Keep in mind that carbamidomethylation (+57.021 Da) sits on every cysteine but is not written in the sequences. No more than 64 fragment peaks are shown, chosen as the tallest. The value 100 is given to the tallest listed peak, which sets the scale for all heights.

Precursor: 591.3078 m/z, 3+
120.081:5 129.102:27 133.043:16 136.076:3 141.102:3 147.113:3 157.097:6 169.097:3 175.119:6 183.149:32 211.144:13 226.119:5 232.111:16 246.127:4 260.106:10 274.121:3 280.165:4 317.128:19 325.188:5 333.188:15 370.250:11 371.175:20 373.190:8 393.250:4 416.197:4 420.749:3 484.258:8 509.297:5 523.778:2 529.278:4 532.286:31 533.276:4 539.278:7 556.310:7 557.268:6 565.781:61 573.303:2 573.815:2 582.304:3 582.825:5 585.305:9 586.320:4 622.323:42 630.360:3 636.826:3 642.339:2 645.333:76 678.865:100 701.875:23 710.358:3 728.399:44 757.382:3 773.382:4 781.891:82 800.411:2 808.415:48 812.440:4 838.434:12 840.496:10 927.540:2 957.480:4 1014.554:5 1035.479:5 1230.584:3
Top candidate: GVCVLLPQESEAASRR
How sure: probable, 90%
Precursor mass error: -1.7 ppm; Matched intensity: 49%; Observed mass: 1770.902 Da
Interpreted peaks:
- a2, 129.102
- imm. C(cam), 133.043
- b2, 157.097
- y1, 175.119
- PQ internal, 226.119
- VC-CO internal, 232.111
- VC internal, 260.106
- b3, 317.128
- CVL internal, 373.190
- b4, 416.197
- b5, 529.278
- y14³⁺, 539.278
- y10-NH3²⁺, 557.268
- y10²⁺, 565.781
- parent-H2O³⁺, 585.305
- y11²⁺, 622.323
- y12²⁺, 678.865
- y13²⁺, 728.399
- y14²⁺, 808.415
Probable second peptide in the scan: PICLPEPAPRPPDGTR/3 at m/z 591.64, with b2 211.144, y3 333.188, b3 371.175, b4 484.258, b6 710.358

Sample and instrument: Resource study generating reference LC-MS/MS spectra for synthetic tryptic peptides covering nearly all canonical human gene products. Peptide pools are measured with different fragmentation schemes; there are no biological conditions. The technique used to fragment the peptides was HCD. These are synthetic peptides, not a digest.